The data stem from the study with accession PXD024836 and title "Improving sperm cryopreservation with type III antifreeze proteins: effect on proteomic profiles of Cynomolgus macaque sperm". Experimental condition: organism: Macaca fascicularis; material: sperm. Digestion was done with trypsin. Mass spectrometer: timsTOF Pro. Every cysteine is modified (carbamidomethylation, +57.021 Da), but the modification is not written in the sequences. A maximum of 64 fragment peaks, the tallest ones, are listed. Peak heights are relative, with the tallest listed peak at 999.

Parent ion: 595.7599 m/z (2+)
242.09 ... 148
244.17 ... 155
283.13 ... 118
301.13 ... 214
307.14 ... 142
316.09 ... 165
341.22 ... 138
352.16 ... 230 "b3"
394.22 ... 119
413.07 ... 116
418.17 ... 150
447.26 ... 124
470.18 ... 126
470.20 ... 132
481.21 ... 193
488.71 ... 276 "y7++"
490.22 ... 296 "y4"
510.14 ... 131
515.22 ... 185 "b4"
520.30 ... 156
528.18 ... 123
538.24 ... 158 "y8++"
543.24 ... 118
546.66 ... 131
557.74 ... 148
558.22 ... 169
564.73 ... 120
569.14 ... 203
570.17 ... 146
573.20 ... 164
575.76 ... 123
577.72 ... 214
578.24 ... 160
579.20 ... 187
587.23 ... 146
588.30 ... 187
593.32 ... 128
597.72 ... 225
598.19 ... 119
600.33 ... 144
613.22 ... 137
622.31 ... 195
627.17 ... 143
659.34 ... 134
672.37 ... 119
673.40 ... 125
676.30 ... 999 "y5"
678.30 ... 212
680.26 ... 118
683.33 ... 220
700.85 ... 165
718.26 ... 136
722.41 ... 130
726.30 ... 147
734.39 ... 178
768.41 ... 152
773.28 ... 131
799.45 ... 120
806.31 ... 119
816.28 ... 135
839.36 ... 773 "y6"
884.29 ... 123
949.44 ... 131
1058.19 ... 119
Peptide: DVHYWEEGR 99%
Mods: none | Formula: C53H71N15O17 | Mass error: -8.4 ppm | Intensity explained: 26% | Backbone bonds with an ion: 5 of 8 | Neutral mass: 1189.505 Da | Termini: one end was not made by the enzyme | Order not fixed by the main ion series: E6-R9